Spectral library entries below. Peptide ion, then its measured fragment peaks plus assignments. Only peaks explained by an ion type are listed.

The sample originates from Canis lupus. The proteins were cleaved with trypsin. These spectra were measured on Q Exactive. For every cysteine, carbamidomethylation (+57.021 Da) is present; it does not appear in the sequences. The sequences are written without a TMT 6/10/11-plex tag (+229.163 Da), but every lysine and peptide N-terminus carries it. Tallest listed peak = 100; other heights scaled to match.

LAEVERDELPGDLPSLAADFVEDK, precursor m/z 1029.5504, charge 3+
1. 120.0805|41 immonium F
2. 230.1700|100 whole tag
3. 270.1079|36 internal PGD
4. 280.1659|24 internal LPS-H2O
5. 298.1755|15 internal LPS
6. 343.2547|12 b(1)
7. 369.2129|9 internal PSLA
8. 376.2754|65 y(1)
9. 383.1931|10 internal LPGD
10. 491.3048|15 y(2)
11. 521.7895|9 b(7)^2
12. 555.2764|14 internal PSLAAD
13. 586.3086|11 b(8)^2
14. 620.3456|22 y(3)
15. 642.8513|8 b(9)^2
16. 719.4120|16 y(4)
17. 777.4034|85 b(12)^2
18. 833.9412|17 b(13)^2
19. 866.4796|19 y(5)
20. 917.4731|8 b(15)-NH3^2
21. 925.9920|11 b(15)^2
22. 981.5124|14 y(6)
23. 982.5223|14 b(16)^2
24. 1052.5437|17 y(7)
25. 1111.0941|11 b(19)^2
26. 1123.5817|21 y(8)
27. 1284.6868|11 b(9)
28. 1420.7450|16 y(11)
29. 1533.8281|15 y(12)
30. 1553.7955|21 b(12)
P(correct): 0.99

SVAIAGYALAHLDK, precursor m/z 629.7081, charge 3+
1. 110.0711|100 immonium H
2. 136.0756|38 immonium Y
3. 209.1035|6 internal AH
4. 223.1549|4 internal HL-CO
5. 229.1182|4 internal LD
6. 230.1702|30 whole tag
7. 251.1500|4 internal HL
8. 371.2265|16 y(4)^2
9. 376.2755|25 y(1)
10. 406.7445|4 y(5)^2
11. 416.2708|4 b(2)
12. 487.3072|9 b(3)
13. 491.3028|21 y(2)
14. 600.3925|10 b(4)
15. 604.3868|22 y(3)
16. 671.4293|8 b(5)
17. 728.4498|23 b(6)
18. 741.4444|12 y(4)
19. 812.4805|8 y(5)
20. 863.5214|4 a(7)
21. 891.5151|9 b(7)
22. 962.5511|15 b(8)
23. 1075.6345|5 b(9)
24. 1146.6711|6 b(10)
P(correct): 0.99

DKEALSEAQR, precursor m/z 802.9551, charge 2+
1. 112.0869|14 immonium R-NH3
2. 158.0925|10 y(1)-NH3
3. 175.1189|94 y(1)
4. 200.1035|8 internal AQ
5. 230.1704|94 whole tag
6. 286.1515|9 y(2)-NH3
7. 345.1971|28 b(1)
8. 374.2144|58 y(3)
9. 508.3090|7 b(5)^2
10. 551.8311|13 b(6)^2
11. 590.2911|11 y(5)
12. 616.3488|36 b(7)^2
13. 630.8595|100 y(9)^2
14. 651.8674|18 b(8)^2
15. 715.8928|22 b(9)^2
16. 774.4120|29 y(7)
17. 793.9504|30 p-H2O^2
18. 794.4446|75 p-NH3^2
19. 831.5023|25 b(3)
20. 902.5291|11 b(4)
21. 1015.6185|12 b(5)
22. 1102.6342|11 b(6)
23. 1231.6912|18 b(7)
24. 1260.7009|15 y(9)
25. 1302.7260|7 b(8)
26. 1430.7654|35 b(9)
P(correct): 0.99

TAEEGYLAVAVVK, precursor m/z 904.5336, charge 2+
1. 136.0759|26 immonium Y
2. 171.1131|5 internal AV
3. 230.1706|100 whole tag
4. 303.2241|9 a(1)
5. 331.2188|22 b(1)
6. 374.2609|6 a(2)
7. 376.2764|67 y(1)
8. 402.2542|15 b(2)
9. 475.3448|32 y(2)
10. 503.3020|5 a(3)
11. 531.2979|22 b(3)
12. 574.4131|17 y(3)
13. 632.3489|9 a(4)
14. 645.4518|26 y(4)
15. 660.3418|18 b(4)
16. 717.3605|21 b(5)
17. 744.5203|13 y(5)
18. 815.5577|17 y(6)
19. 852.4322|15 a(6)
20. 880.4263|36 b(6)
21. 895.5295|11 p-H2O^2
22. 928.6414|11 y(7)
23. 965.5223|5 a(7)
24. 993.5099|26 b(7)
25. 1064.5487|36 b(8)
26. 1091.7101|4 y(8)
27. 1148.7236|8 y(9)
28. 1163.6199|25 b(9)
29. 1234.6534|21 b(10)
30. 1333.7303|10 b(11)
31. 1432.8000|7 b(12)
32. 1477.8473|4 y(12)
P(correct): 0.99

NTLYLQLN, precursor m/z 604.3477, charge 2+
1. 133.0634|52 y(1)
2. 136.0783|61 immonium Y
3. 229.1183|27 y(2)-NH3
4. 230.1703|42 whole tag
5. 242.1498|15 internal LQ
6. 246.1449|20 y(2)
7. 344.2137|10 b(1)
8. 356.1951|4 y(3)-H2O
9. 417.2660|6 a(2)
10. 427.2538|3 b(2)-H2O
11. 445.2610|32 b(2)
12. 530.3505|9 a(3)
13. 540.3345|5 b(3)-H2O
14. 558.3447|80 b(3)
15. 693.4110|13 a(4)
16. 721.4080|100 b(4)
17. 806.5034|4 a(5)
18. 834.4919|36 b(5)
19. 934.5586|4 a(6)
20. 962.5516|24 b(6)
P(correct): 0.95